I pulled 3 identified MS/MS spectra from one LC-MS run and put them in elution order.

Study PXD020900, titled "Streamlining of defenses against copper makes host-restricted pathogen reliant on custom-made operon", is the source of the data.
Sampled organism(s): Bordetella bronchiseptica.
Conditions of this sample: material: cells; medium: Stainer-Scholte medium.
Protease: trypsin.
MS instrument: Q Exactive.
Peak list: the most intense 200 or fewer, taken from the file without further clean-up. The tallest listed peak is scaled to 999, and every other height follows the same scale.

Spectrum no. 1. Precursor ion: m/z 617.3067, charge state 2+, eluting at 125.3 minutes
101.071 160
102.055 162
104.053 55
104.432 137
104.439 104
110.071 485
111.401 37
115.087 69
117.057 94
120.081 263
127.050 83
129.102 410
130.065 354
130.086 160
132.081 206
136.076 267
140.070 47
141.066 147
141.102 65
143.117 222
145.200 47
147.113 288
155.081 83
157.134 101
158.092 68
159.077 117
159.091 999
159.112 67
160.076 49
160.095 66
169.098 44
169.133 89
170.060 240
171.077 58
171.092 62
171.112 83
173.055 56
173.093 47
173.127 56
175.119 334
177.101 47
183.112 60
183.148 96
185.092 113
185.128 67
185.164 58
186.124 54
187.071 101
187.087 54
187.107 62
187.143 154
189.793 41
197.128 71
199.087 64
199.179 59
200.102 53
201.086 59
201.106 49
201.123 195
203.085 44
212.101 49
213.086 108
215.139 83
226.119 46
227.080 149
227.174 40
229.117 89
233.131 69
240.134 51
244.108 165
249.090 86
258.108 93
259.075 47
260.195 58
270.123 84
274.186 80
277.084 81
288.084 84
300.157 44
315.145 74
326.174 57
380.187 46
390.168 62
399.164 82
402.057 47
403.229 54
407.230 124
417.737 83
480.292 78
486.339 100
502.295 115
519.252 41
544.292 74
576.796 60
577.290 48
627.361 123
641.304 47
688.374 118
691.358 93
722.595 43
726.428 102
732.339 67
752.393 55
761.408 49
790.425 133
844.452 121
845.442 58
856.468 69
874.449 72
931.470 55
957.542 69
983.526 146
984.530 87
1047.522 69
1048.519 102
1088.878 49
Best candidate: WGAEVFHM(ox)LK, probability 99%
Elemental formula: C58H84N14O14S; Monoisotopic mass: 1232.6012 Da; Error: -1.9 ppm; Observed mass: 1232.599 Da
Interpreted peaks: 102.055 imm(E), 104.053 imm(M), 110.071 imm(H), 120.081 imm(F), 129.102 y1-18, 130.086 y1-17, 147.113 y1, 159.091 imm(W), 160.095 imm(W) 13C, 244.108 b2, 258.108 internal GAE, 260.195 y2, 300.157 internal AEV, 315.145 b3, 407.230 y3, 480.292 y4-64, 544.292 y4, 627.361 y5-64, 691.358 y5, 726.428 y6-64, 790.425 y6, 983.526 y9-64, 984.530 y9-64 13C, 1047.522 y9

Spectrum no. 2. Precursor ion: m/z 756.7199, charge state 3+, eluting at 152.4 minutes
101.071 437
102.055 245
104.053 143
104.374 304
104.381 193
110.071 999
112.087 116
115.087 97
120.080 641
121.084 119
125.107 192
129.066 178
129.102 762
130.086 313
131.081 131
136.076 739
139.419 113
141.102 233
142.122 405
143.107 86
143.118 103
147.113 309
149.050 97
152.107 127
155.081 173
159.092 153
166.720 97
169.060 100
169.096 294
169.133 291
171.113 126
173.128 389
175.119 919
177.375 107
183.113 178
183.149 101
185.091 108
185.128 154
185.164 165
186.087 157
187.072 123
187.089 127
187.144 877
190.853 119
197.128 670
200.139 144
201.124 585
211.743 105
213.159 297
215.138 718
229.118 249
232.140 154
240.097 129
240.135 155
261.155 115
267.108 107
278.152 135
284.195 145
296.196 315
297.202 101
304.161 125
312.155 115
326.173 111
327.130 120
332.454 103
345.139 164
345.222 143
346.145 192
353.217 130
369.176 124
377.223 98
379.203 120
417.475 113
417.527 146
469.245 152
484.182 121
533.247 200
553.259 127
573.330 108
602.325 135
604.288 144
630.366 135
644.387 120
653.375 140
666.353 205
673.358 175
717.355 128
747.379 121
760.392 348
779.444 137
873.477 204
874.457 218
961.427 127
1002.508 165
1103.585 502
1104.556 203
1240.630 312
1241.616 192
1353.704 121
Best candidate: LTVEQSEQLHTELSAANLER, probability 99%
Elemental formula: C95H158N28O36; Monoisotopic mass: 2267.1394 Da; Error: -0.7 ppm; Observed mass: 2267.138 Da
Interpreted peaks: 101.071 imm(Q), 102.055 imm(E), 110.071 imm(H), 112.087 imm(R-17), 175.119 y1, 187.144 a2, 197.128 b2-18, 215.138 b2, 296.196 b3-18, 297.202 b3-18 13C, 304.161 y2, 327.130 internal EQS-18, 345.139 internal EQS, 602.325 y5, 673.358 y6, 760.392 y7, 873.477 y8, 1002.508 y9, 1240.630 y11, 1353.704 y12

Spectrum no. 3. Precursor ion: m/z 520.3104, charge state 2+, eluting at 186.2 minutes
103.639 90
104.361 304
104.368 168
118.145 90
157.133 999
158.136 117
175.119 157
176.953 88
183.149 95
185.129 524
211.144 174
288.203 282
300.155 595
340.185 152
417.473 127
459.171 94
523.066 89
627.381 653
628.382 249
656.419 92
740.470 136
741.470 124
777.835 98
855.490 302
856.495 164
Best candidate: ALDLPLELR, probability 99%
Elemental formula: C47H82N12O14; Monoisotopic mass: 1038.6073 Da; Error: -1.1 ppm; Observed mass: 1038.606 Da
Interpreted peaks: 157.133 a2, 158.136 a2 13C, 175.119 y1, 183.149 internal LP-28, 185.129 b2, 211.144 internal LP, 288.203 y2, 300.155 b3, 340.185 internal PLE, 627.381 y5, 628.382 y5 13C, 740.470 y6, 741.470 y6 13C, 855.490 y7, 856.495 y7 13C